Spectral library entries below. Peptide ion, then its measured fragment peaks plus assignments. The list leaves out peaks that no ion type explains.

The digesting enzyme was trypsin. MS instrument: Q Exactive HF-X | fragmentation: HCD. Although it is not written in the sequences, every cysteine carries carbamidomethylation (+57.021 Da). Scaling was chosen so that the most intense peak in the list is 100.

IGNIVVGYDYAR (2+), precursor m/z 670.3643
171.115 11% b2
172.074 5% int GN
175.122 10% y1
200.142 16% int NI-CO
213.163 5% int IV
228.137 9% int NI
257.165 8% a3
285.160 91% b3
327.208 6% int NIV
370.250 38% a4
384.231 20% int GNIV
398.246 20% b4
409.225 20% y3
469.318 7% a5
480.290 8% b5-NH3
497.318 12% b5
524.252 6% y4
687.321 9% y5
744.342 75% y6
843.411 100% y7
942.481 94% y8
1055.566 11% y9
1226.635 10% y11
Certainty: very strong

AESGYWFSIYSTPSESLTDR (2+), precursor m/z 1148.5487
136.078 19% Y immonium
159.094 21% W immonium
175.122 36% y1
201.090 9% b2
308.128 12% int SGY
480.215 20% a5
494.210 11% int SGYW
508.209 20% b5
591.319 21% y5
666.297 13% a6
676.287 9% b6-H2O
694.293 27% b6
841.363 21% b7
904.449 100% y8
928.395 8% b8
1005.497 36% y9
1023.467 9% b9-H2O
1092.531 69% y10
1255.596 96% y11
1368.684 25% y12
1455.716 53% y13
1602.788 31% y14
Certainty: strong

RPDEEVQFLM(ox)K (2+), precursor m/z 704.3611
102.057 4% E immonium
120.083 13% F immonium
129.104 19% y1-H2O
130.088 6% y1-NH3
147.115 14% y1
230.153 11% y2-CH4SO
254.164 6% b2
294.152 19% y2
369.192 8% b3
407.237 6% y3
427.711 6% b7++
501.245 10% b8++
627.280 5% b5
672.361 100% p-CH4SO++
695.352 6% p-H2O++
726.356 5% b6
854.411 15% b7
973.481 5% a8
1001.483 15% b8
1114.564 19% b9
1261.600 5% b10
Certainty: very strong

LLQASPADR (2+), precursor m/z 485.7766
101.073 37% Q immonium
172.109 5% int QA-CO
175.121 33% y1
199.183 100% a2
200.106 9% int QA
227.178 30% b2
229.625 26% y4++
242.153 15% int LQ
273.143 9% y5++
290.150 4% y2
313.192 3% int LQA
355.239 15% b3
361.187 7% y3
363.685 50% y7-H2O++
420.720 4% y8-NH3++
429.233 3% y8++
441.216 7% y4-NH3
458.242 42% y4
545.276 48% y5
616.313 87% y6
726.362 10% y7-H2O
727.348 27% y7-NH3
744.373 82% y7
857.463 7% y8
Certainty: very strong